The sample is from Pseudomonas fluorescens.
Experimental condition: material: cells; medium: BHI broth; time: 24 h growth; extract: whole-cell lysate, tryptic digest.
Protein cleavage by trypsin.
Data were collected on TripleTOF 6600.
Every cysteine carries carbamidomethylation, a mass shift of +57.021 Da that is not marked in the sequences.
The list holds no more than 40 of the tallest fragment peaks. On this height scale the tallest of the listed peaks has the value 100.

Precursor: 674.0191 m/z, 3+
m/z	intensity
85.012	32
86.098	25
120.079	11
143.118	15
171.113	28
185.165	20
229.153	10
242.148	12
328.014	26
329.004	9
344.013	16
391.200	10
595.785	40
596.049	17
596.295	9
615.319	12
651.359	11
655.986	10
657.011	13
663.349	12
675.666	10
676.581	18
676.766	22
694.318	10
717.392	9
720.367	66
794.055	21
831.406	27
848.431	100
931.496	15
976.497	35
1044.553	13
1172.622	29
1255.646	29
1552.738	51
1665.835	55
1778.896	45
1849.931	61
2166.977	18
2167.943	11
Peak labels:
663.349	y6
720.367	y7
848.431	y8
1044.553	y10
1255.646	y12
1552.738	y14
1665.835	y15
1778.896	y16
1849.931	y17
171.113	b2
242.148	b3
976.497	b9
1172.622	b11
831.406	y8-NH3
143.118	a2
86.098	immonium L/I
Call: GLALICHPNPVQGGTMLNK (confidence 0.70) / GIALICHPNPVQGGTMLNK (confidence 0.30)
Precursor neutral mass: 2019.035 Da